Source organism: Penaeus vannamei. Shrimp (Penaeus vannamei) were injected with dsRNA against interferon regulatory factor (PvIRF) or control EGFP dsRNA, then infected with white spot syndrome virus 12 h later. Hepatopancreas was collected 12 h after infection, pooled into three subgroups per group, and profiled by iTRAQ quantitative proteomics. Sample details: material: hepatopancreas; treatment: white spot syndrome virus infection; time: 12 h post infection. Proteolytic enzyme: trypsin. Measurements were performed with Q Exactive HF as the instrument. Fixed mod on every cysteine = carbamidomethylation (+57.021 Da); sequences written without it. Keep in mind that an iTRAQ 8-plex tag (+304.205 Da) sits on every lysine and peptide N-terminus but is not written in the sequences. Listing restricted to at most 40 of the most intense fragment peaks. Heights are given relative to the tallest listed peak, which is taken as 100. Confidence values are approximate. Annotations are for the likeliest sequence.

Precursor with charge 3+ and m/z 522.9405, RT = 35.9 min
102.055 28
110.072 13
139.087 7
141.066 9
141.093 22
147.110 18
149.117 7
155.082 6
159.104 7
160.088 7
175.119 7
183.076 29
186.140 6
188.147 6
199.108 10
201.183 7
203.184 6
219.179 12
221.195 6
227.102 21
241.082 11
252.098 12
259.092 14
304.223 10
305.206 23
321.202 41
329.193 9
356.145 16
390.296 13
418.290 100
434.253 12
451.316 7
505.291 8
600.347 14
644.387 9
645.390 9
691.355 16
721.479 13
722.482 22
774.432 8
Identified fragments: y1 +R (175.119), y3 +GP (329.193), y6 +GTI (600.347), b1 +E (434.253), b2 +A (505.291), b4 +AD (691.355), imm. E (102.055)
Candidate sequences: {"EAADFEGTIGPR": "probable"}
Elemental formula: C61[13C]7H107N18[15N]O23; Calculated mass: 1565.7992 Da; Precursor error: +0.3 ppm; Backbone bonds with an ion: 6 of 11; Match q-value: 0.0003; Measured neutral mass: 1565.800 Da; Residues whose order the peaks leave open: A3-D4, F5-E6, G7-I9, G10-P11